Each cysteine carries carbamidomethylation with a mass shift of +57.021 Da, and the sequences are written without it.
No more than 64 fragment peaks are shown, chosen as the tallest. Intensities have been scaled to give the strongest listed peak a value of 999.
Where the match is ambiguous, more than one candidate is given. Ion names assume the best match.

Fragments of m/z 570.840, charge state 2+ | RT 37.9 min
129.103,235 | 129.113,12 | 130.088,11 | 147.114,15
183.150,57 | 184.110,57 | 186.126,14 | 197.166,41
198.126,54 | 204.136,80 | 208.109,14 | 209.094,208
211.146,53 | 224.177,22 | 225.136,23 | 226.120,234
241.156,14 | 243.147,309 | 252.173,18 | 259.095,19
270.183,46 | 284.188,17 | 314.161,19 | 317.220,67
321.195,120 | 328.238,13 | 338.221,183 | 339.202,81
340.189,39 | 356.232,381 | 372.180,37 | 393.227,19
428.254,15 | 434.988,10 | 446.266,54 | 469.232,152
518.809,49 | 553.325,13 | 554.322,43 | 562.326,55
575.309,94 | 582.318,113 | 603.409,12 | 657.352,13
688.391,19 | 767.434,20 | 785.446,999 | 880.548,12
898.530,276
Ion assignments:
y1 +K	147.114
y2 +G	204.136
y3 +L	317.220
y4 +E	446.266
y5 +E	575.309
y6 +I	688.391
y7 +P	785.446
y7++	393.227
y8 +L	898.530
b2 +NK	243.147
b3 +L	356.232
y1-H2O	129.103
y1-NH3	130.088
y2-H2O	186.126
y4-H2O	428.254
y7-H2O	767.434
b2-H2O	225.136
b2-NH3	226.120
b3-H2O	338.221
b3-NH3	339.202
a3	328.238
precursor-NH3++	562.326
LP-CO internal	183.150
LP internal	211.146
EE internal	259.095
PIE internal	340.189
IEE internal	372.180
PIEE internal	469.232
PIEEL internal	582.318
Interpretation: NKLPIEELGK
Confidence in the match: 99%
Modified residues: none; Elemental formula: C51H89N13O16; Bond coverage: 8 of 9; Protein: Aprataxin and PNK-like factor (APLF, Q8IW19); Neutral mass: 1139.665 Da; Stretches of unproven order: N1-K2

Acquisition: The sample was taken from Homo sapiens. The protease here was trypsin. Method used for fragmentation: HCD.